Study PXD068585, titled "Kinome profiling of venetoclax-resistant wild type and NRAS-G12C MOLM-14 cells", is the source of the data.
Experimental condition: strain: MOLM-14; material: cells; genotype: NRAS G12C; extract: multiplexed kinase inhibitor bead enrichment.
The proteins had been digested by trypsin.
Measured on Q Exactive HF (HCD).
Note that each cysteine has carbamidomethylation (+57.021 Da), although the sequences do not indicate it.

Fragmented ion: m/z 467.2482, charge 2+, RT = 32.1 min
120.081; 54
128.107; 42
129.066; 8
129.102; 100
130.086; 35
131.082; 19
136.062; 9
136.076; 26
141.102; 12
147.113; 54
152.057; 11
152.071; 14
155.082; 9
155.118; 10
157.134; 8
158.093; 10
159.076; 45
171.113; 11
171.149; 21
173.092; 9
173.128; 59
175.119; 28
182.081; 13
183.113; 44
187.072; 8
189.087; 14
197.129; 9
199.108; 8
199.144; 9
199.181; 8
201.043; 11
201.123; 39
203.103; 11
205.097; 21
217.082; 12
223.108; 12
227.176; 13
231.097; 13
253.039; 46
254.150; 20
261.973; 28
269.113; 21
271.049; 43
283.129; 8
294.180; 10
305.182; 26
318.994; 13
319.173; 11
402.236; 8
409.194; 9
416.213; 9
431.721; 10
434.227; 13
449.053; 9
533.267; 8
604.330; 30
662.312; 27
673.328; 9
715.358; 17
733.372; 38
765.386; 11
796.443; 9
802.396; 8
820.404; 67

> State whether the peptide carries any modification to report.
None.

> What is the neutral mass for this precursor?
The expression (m/z − 1.00728) × 2 evaluates to 932.482 Da.

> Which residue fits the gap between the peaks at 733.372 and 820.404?
Here the gap is 87.032, a match for serine (S) with its residue mass of 87.032.

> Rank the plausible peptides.
LSEGLEGTK (99%)

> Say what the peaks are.
129.102 [y1-H2O], 130.086 [y1-NH3], 147.113 [y1], 173.128 [a2], 183.113 [b2-H2O], 201.123 [b2], 305.182 [y3], 416.213 [y4-H2O], 434.227 [y4], 604.330 [y6], 715.358 [y7-H2O], 733.372 [y7], 802.396 [y8-H2O], 820.404 [y8]

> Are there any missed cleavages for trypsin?
Zero.

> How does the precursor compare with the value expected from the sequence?
Calc. m/z 467.2480, error +0.4 ppm.